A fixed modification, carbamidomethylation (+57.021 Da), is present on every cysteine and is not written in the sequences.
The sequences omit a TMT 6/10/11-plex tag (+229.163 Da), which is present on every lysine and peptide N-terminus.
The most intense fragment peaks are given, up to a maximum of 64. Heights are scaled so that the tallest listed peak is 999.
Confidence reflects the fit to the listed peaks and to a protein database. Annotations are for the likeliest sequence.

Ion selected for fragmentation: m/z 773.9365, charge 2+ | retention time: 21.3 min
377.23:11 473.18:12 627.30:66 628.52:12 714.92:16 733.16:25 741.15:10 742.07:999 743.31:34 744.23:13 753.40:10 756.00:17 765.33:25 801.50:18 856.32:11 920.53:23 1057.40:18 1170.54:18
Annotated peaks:
627.30: y4
920.53: b7
Candidate sequences:
1. M[Oxidation]IGAQSSPGPK	90%
Bond coverage: 1 of 10
Neutral mass: 1545.858 Da
Specificity: one end was not made by the enzyme
Residues whose order the peaks leave open: M1-S7, P8-K11

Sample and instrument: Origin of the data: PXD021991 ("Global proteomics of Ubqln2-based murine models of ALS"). The study covers Homo sapiens and Mus musculus. Recorded for this sample: material: hippocampus; tmt channels: Ubqln2 knockout and wild type littermates mixed; method: TMT10-plex SPS-MS3, Orbitrap Fusion; fraction: 1. The digesting enzyme was trypsin. Spectra were acquired by CID fragmentation. Fragment tolerance: 0.5 m/z.